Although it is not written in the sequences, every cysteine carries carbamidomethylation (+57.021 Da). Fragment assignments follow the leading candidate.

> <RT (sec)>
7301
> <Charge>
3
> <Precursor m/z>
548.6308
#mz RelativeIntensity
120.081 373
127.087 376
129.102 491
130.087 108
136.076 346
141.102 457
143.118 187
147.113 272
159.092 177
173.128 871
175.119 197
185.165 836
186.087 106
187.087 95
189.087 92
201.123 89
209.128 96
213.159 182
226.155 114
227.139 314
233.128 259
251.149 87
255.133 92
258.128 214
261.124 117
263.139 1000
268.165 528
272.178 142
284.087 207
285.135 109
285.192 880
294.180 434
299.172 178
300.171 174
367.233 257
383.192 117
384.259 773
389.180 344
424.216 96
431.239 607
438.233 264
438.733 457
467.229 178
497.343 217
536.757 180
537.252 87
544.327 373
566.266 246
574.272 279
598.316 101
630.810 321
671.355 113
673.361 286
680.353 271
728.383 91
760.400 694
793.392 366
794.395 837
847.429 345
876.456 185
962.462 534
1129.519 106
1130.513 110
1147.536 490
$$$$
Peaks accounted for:
y1 +K: 147.11
y2 +F: 294.18
y3 +H: 431.24
y4 +I: 544.33
y5 +E: 673.36
y6 +S: 760.40
y7 +S: 847.43
y7^2: 424.22
y8 +D: 962.46
y10 +GQ: 1147.54
y10^2: 574.27
y11^2 +I: 630.81
y12^2 +V: 680.35
b2 +(carb)-LK: 285.19
b3 +V: 384.26
b4 +I: 497.34
y1-NH3: 130.09
y9-H2O^2: 536.76
y9-NH3^2: 537.25
y10-H2O: 1129.52
y10-NH3: 1130.51
y12-H2O^2: 671.36
b2-NH3: 268.17
b3-NH3: 367.23
b11-H2O^2: 598.32
a1: 129.10
int VI-CO: 185.17
int GQ: 186.09
int VI: 213.16
int IH: 251.15
int HF: 285.14
int IGQ: 299.17
imm(F): 120.08
Leading candidate: (carb)-LKVIGQDSSEIHFK
Chance of being right: 0.99
Mods: carbamylation on the N-terminus
Formula: C73H118N20O23
Precursor error: +1.6 ppm
Matched intensity: 55%
From protein: Small ubiquitin-related modifier 1 (SUMO1, P63165)
Species: Homo sapiens
Precursor neutral mass: 1642.871 Da
Order not shown by the fragments: L1-K2, G5-Q6

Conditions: The sample analysed here came from Homo sapiens. Sample details: strain: LoVo. Digestion: trypsin. Fragmented using HCD.